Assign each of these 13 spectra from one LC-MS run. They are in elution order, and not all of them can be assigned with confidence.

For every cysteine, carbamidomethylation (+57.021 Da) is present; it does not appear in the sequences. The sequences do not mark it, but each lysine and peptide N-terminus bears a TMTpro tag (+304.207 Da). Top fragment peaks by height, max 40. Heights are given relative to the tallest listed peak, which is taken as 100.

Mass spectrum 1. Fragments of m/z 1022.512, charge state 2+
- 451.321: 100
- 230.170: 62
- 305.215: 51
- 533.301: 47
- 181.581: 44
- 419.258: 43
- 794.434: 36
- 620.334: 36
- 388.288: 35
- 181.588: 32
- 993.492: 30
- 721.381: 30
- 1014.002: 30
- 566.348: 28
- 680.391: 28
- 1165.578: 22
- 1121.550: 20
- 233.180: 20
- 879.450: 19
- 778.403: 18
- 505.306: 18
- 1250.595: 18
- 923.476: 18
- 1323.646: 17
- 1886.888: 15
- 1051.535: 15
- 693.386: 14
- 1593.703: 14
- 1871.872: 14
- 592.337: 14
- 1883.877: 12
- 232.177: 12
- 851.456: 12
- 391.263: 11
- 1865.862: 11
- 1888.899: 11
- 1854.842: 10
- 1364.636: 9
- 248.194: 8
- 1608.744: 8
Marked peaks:
* 305.22 = cleaved tag
* 391.26 = a1
* 419.26 = b1
* 451.32 = y1
* 505.31 = a2
* 533.30 = b2
* 566.35 = y2
* 592.34 = a3
* 620.33 = b3
* 680.39 = y3
* 693.39 = a4
* 721.38 = b4
* 778.40 = b5
* 794.43 = y4
* 851.46 = a6
* 879.45 = b6
* 923.48 = y5
* 993.49 = b7
* 1014.00 = precursor-NH3++
* 1051.54 = y6
* 1121.55 = b8
* 1165.58 = y7
* 1250.60 = b9
* 1323.65 = y9
* 1364.64 = b10
* 1593.70 = b12
* 1608.74 = y12-NH3
Proposed peptides:
  NNSTGTNQENNDK (almost certain)

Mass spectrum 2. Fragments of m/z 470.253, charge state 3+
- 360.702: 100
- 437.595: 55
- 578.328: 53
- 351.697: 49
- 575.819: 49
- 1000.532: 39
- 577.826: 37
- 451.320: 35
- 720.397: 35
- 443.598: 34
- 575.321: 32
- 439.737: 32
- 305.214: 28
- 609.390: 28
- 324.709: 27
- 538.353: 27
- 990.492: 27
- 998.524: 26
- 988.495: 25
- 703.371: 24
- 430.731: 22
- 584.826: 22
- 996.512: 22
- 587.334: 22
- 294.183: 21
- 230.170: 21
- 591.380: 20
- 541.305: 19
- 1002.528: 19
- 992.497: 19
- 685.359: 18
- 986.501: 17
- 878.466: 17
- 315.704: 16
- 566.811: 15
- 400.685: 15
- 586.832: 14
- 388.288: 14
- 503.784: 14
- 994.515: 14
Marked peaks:
* 294.18 = b3-H3PO4++
* 305.21 = cleaved tag
* 351.70 = b4-H3PO4++
* 400.69 = b4++
* 430.73 = b6-H3PO4++
* 437.60 = precursor-H3PO4+++
* 451.32 = y1
* 538.35 = y2
* 591.38 = y3-H2O
* 609.39 = y3
Proposed peptides:
  RGS[+79.9663]DASK (highly likely)

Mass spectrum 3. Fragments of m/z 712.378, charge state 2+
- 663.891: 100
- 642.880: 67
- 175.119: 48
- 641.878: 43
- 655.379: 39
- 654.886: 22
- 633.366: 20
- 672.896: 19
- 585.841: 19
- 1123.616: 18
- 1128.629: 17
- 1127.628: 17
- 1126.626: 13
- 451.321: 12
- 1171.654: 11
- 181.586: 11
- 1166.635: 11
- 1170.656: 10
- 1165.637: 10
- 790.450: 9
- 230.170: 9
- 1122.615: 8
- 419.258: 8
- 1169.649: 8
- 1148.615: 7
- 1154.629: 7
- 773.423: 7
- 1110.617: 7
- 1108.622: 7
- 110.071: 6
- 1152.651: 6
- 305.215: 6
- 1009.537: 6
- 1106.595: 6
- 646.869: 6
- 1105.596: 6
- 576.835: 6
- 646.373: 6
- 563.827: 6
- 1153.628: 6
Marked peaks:
* 110.07 = imm(H)
* 175.12 = y1
* 305.22 = cleaved tag
* 419.26 = b1
Proposed peptides:
  NTS[+79.9663]GLVHRR (about even)
  NT[+79.9663]SGLVHRR (about even)
These differ only in where the modification sits.

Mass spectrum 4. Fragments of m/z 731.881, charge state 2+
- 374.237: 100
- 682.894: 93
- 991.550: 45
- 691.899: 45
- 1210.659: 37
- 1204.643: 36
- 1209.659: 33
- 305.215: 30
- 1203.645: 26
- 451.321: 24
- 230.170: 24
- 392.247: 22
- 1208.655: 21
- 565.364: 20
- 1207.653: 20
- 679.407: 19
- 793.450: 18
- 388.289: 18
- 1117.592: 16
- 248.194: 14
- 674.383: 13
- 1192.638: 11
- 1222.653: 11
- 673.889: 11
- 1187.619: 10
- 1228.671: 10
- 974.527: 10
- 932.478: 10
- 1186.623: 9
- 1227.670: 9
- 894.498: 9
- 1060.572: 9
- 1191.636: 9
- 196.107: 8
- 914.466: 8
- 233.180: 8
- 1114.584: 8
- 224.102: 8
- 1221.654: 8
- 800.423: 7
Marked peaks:
* 305.22 = cleaved tag
* 451.32 = y1
* 565.36 = y2
* 679.41 = y3
* 682.89 = precursor-H3PO4++
* 793.45 = y4
* 800.42 = b5-H3PO4
* 894.50 = y5
* 914.47 = b6-H3PO4
* 974.53 = y6-NH3
* 991.55 = y6
Proposed peptides:
  S[+79.9663]PTNNNK (almost certain)

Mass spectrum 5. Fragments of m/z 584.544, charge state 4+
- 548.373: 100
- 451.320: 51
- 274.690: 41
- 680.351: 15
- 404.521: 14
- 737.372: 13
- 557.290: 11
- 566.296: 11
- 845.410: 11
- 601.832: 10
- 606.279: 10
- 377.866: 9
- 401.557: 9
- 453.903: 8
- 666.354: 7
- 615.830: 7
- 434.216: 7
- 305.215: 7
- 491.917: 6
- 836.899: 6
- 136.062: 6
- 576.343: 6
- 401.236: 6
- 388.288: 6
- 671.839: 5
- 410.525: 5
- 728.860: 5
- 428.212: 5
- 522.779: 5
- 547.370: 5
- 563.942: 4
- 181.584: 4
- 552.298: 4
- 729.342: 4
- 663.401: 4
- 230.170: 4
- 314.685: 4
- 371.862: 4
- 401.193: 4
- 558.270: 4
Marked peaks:
* 274.69 = y2++
* 305.22 = cleaved tag
* 401.24 = b4-H3PO4++
* 410.53 = b7+++
* 451.32 = y1
* 522.78 = b6-H3PO4++
* 548.37 = y2
* 566.30 = b7-H3PO4++
* 576.34 = b2
* 606.28 = b7-H2O++
* 615.83 = b8-H3PO4++
* 663.40 = y3
* 680.35 = b9-H3PO4++
* 729.34 = b9++
* 737.37 = b10-H3PO4++
* 845.41 = b12-H3PO4++
Proposed peptides:
  RDRS[+79.9663]ENSVENTDPK (almost certain)

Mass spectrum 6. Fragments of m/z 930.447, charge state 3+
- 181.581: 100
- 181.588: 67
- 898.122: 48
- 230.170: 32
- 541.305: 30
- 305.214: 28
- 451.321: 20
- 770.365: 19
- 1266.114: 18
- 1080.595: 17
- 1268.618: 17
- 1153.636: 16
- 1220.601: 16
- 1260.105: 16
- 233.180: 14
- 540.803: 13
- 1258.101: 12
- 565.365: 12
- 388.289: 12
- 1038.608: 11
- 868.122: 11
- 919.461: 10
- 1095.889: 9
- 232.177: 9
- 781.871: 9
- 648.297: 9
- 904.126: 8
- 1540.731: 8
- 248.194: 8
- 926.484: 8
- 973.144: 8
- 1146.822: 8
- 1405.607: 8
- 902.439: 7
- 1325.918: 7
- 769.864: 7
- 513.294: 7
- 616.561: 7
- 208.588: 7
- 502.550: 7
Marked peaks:
* 305.21 = cleaved tag
* 451.32 = y1
* 540.80 = y6++
* 565.37 = y2
* 769.86 = y10-H3PO4++
* 1038.61 = b4
* 1080.60 = y6
* 1153.64 = b5
Proposed peptides:
  GKEDDCS[+79.9663]NDERTENK (highly likely)

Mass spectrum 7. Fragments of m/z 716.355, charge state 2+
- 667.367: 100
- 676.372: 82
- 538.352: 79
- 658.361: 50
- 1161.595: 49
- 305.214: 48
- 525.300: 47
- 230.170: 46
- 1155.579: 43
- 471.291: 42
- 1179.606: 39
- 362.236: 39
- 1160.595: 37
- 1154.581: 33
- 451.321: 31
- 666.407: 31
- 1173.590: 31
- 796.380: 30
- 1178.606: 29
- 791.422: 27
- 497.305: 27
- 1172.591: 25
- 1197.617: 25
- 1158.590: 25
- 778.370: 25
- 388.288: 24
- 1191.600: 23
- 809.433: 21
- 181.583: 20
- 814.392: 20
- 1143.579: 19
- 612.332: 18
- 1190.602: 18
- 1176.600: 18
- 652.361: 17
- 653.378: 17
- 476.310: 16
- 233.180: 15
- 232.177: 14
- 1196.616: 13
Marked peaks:
* 305.21 = cleaved tag
* 362.24 = b1
* 451.32 = y1
* 497.31 = a2
* 525.30 = b2
* 538.35 = y2
* 612.33 = b3
* 653.38 = y3
* 667.37 = precursor-H3PO4++
* 796.38 = b5-H3PO4
* 809.43 = y5-H3PO4
Proposed peptides:
  GYSS[+79.9663]DSK (almost certain)

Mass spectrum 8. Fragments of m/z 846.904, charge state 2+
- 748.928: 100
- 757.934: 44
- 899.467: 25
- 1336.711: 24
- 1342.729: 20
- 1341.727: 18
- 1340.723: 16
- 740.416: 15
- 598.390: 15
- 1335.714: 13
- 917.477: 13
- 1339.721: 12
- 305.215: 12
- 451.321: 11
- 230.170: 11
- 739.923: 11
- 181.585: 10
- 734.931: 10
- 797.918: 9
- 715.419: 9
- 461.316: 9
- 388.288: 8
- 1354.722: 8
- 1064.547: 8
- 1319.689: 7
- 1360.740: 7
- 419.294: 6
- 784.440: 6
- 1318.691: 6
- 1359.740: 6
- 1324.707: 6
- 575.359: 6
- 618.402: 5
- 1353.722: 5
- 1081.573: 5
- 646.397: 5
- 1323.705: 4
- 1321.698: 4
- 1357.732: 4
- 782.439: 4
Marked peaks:
* 305.22 = cleaved tag
* 451.32 = y1
* 461.32 = b1
* 575.36 = b2
* 598.39 = y2
* 618.40 = a3
* 646.40 = b3
* 715.42 = b4-H3PO4
* 782.44 = y4-H3PO4
* 797.92 = precursor-H3PO4++
Proposed peptides:
  RNAS[+79.9663]S[+79.9663]DFK (highly likely)

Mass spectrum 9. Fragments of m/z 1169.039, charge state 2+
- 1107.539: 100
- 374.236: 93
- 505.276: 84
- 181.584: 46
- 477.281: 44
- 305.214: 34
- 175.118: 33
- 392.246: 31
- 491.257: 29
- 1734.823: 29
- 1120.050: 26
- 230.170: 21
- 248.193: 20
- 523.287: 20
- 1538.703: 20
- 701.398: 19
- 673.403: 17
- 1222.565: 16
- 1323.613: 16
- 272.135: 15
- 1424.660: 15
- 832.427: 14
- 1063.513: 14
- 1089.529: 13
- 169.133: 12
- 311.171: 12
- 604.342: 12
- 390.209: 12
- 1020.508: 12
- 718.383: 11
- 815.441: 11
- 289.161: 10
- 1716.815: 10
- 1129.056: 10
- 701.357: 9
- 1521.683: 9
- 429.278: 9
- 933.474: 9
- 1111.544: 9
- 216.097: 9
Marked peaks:
* 175.12 = y1
* 216.10 = internal-NT
* 272.14 = y2-NH3
* 289.16 = y2
* 305.21 = cleaved tag
* 311.17 = internal-PVN
* 390.21 = y3
* 491.26 = y4
* 505.28 = b2-H3PO4
* 604.34 = y5
* 701.36 = y6-NH3
* 701.40 = b4-H3PO4
* 718.38 = y6
* 815.44 = b5-H3PO4
* 832.43 = y7
* 933.47 = y8
* 1020.51 = y9
* 1089.53 = y10-H2O
* 1107.54 = y10
* 1120.05 = precursor-H3PO4++
* 1222.57 = y11
* 1323.61 = y12
* 1424.66 = y13
* 1521.68 = y14-NH3
* 1538.70 = y14
* 1716.82 = y16-H2O
* 1734.82 = y16
Proposed peptides:
  S[+79.9663]MPVNTTDSSTNNITTNR (almost certain)

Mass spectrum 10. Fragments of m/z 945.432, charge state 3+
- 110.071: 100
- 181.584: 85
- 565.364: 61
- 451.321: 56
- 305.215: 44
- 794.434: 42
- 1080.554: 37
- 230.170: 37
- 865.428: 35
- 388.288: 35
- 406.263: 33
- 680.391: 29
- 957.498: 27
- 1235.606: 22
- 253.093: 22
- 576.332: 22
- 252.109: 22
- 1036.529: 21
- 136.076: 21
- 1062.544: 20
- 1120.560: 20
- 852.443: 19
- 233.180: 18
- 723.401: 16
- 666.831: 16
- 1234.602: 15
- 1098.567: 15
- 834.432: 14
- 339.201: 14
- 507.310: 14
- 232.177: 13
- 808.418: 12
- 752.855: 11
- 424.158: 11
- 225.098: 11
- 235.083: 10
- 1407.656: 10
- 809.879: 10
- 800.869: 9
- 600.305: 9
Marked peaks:
* 110.07 = imm(H)
* 136.08 = imm(Y)
* 225.10 = internal-DH-CO
* 252.11 = internal-HN
* 253.09 = internal-DH
* 305.22 = cleaved tag
* 406.26 = b1
* 424.16 = internal-DHNG
* 451.32 = y1
* 507.31 = b2
* 565.36 = y2
* 576.33 = b3-H3PO4
* 680.39 = y3
* 723.40 = b4-H3PO4
* 794.43 = y4
* 852.44 = b5-H3PO4
* 957.50 = y5
* 1080.55 = b7-H3PO4
* 1120.56 = y6
* 1234.60 = y7
* 1235.61 = y7 isotope
Proposed peptides:
  TTS[+79.9663]FELDHNGNNYYNDNK (almost certain)

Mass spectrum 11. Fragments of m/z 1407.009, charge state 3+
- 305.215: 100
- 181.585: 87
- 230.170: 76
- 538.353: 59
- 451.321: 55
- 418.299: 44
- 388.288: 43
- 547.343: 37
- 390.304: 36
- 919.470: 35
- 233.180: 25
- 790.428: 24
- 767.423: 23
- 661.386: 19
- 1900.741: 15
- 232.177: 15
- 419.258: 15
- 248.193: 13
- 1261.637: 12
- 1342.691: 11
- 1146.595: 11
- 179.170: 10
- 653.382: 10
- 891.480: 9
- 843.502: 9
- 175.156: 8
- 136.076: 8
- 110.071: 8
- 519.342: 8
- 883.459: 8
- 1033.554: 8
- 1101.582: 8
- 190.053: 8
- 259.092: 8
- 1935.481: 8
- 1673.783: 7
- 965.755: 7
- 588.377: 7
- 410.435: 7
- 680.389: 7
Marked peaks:
* 136.08 = imm(Y)
* 259.09 = internal-EE
* 305.22 = cleaved tag
* 390.30 = a1
* 418.30 = b1
* 451.32 = y1
* 519.34 = a2
* 538.35 = y2
* 547.34 = b2
* 653.38 = y3
* 661.39 = b3
* 767.42 = y4
* 790.43 = b4
* 891.48 = a5
* 919.47 = b5
* 1146.60 = b7
* 1342.69 = b9-NH3
Proposed peptides:
  IENEELNNVES[+79.9663]DKYKS[+79.9663]ENEDNDSK (about even)
  IENEELNNVES[+79.9663]DKY[+79.9663]KSENEDNDSK (less likely)
  IENEELNNVESDKY[+79.9663]KS[+79.9663]ENEDNDSK (less likely)
These differ only in where the modification sits.

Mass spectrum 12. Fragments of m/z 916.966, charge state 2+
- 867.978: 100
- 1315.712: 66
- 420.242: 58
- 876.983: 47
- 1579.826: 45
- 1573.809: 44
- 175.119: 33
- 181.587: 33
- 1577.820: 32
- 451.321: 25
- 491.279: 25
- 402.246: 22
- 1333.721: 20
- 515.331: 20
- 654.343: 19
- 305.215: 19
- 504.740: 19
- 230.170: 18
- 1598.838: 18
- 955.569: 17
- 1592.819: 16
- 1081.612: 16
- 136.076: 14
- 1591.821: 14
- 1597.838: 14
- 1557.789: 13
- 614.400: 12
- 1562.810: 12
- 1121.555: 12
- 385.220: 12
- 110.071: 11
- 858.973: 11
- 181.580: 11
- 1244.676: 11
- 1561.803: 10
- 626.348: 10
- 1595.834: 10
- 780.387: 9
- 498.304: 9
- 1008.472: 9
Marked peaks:
* 136.08 = imm(Y)
* 175.12 = y1
* 305.22 = cleaved tag
* 385.22 = y4-NH3
* 402.25 = y4
* 420.24 = b1
* 491.28 = b2
* 498.30 = y5-NH3
* 515.33 = y5
* 614.40 = y6
* 626.35 = a3
* 654.34 = b3
* 780.39 = b5-H3PO4
* 867.98 = precursor-H3PO4++
* 955.57 = y9
* 1008.47 = b7-H3PO4
* 1081.61 = y11-H3PO4
* 1121.56 = b8-H3PO4
* 1244.68 = y12-H3PO4
* 1315.71 = y13-H3PO4
* 1333.72 = b10-H3PO4
Proposed peptides:
  DAYGS[+79.9663]NNLVLGGLR (almost certain)

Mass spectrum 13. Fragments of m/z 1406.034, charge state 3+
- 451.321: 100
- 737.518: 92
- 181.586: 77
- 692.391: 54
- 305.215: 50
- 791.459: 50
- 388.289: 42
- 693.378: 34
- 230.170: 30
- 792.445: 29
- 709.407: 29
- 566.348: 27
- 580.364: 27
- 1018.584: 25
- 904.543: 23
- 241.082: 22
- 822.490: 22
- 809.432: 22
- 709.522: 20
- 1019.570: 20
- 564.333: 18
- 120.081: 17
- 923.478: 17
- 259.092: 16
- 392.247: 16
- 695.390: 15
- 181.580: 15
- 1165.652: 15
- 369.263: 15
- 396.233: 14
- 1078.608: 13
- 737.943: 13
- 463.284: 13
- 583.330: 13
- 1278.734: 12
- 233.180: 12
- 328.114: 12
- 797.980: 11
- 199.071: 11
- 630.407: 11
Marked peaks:
* 120.08 = imm(F)
* 305.22 = cleaved tag
* 369.26 = b1++
* 451.32 = y1
* 580.36 = y2
* 709.41 = y3
* 709.52 = a1
* 737.52 = b1
* 737.94 = b8-H3PO4++
* 822.49 = y4
* 1078.61 = y6
Proposed peptides:
  KPLSIEES[+79.9663]FENSEESEESVADIQQLEEK (about even)
  KPLS[+79.9663]IEESFENSEESEESVADIQQLEEK (less likely)
These differ only in where the modification sits.

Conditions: This sample is of Plasmodium falciparum 3D7 origin. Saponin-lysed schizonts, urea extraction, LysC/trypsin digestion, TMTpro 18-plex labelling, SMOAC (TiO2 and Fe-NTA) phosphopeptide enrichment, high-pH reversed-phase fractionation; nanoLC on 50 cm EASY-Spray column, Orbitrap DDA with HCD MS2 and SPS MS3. The sample: strain: 3D7; material: schizonts; treatment: compound 2 for 2 h then washout for 15 min; extract: phosphopeptides (SMOAC TiO2 and Fe-NTA), high pH reversed-phase fraction; tmt mix: PKG-GFP control, pkg T695A and pkg T695E lines (rapamycin treated), 3 biological x 2 technical replicates; fraction: 4. The digestion used trypsin. Setup: Orbitrap Eclipse, HCD.